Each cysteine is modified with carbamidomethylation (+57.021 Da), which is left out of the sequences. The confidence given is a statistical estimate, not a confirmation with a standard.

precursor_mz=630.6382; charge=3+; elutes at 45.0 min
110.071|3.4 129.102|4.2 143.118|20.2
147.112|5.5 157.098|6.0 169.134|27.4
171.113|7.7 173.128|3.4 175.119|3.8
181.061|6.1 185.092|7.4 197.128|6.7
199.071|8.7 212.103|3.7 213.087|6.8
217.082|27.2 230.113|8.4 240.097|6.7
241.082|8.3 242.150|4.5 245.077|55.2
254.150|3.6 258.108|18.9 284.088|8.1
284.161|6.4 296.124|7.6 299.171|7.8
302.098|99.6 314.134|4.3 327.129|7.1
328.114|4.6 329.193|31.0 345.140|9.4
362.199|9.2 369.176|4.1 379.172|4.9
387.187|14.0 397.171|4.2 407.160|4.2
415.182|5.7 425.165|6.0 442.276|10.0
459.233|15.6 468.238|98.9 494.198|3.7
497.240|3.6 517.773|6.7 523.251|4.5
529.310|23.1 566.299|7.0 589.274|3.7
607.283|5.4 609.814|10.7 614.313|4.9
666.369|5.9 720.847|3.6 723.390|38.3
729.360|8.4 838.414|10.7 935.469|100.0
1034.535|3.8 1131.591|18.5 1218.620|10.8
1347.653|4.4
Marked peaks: [(175.119, "y1"), (329.193, "y3"), (442.276, "y4"), (529.310, "y5"), (666.369, "y6"), (723.390, "y7"), (362.199, "y7++"), (838.414, "y8"), (935.469, "y9"), (468.238, "y9++"), (1034.535, "y10"), (517.773, "y10++"), (1131.591, "y11"), (566.299, "y11++"), (1218.620, "y12"), (609.814, "y12++"), (1347.653, "y13"), (245.077, "b2"), (302.098, "b3"), (415.182, "b4"), (459.233, "y9-H2O++"), (729.360, "y14-H2O++"), (284.088, "b3-H2O"), (397.171, "b4-H2O"), (217.082, "a2"), (387.187, "a4"), (143.118, "GI-CO internal"), (157.098, "SP-CO internal"), (169.134, "PV-CO internal"), (171.113, "GI internal"), (185.092, "SP internal"), (197.128, "PV internal"), (213.087, "PN[Deamidated] internal"), (230.113, "QE-CO internal"), (240.097, "QE-H2O internal"), (242.150, "IQ internal"), (258.108, "QE internal"), (284.161, "SPV internal"), (296.124, "ESP-H2O internal"), (299.171, "GIQ internal"), (314.134, "ESP internal"), (327.129, "QES-H2O internal"), (345.140, "QES internal"), (369.176, "VPN[Deamidated]G internal"), (494.198, "PN[Deamidated]GHS internal"), (607.283, "PN[Deamidated]GHSL internal"), (110.071, "immonium H")]
Candidates:
* DEGIQESPVPN[Deamidated]GHSLPGR	99%
PTMs: deamidation on N11
Formula: C79H124N24O30
Intensity explained: 91%
Protein match: Paired box protein Pax-5 (PAX5, Q02548)
Species: Homo sapiens

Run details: The sample originates from Homo sapiens. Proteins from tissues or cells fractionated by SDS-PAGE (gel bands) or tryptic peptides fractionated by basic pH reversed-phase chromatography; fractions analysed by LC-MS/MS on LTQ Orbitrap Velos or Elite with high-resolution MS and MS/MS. Conditions of this sample: clinical group: histologically normal; time: adult; material: B cells; extract: basic reversed-phase peptide fractionation; method: basic reversed-phase fractionation, LTQ Orbitrap Elite; fraction: 20. Cleavage enzyme: trypsin. Fragmentation: HCD.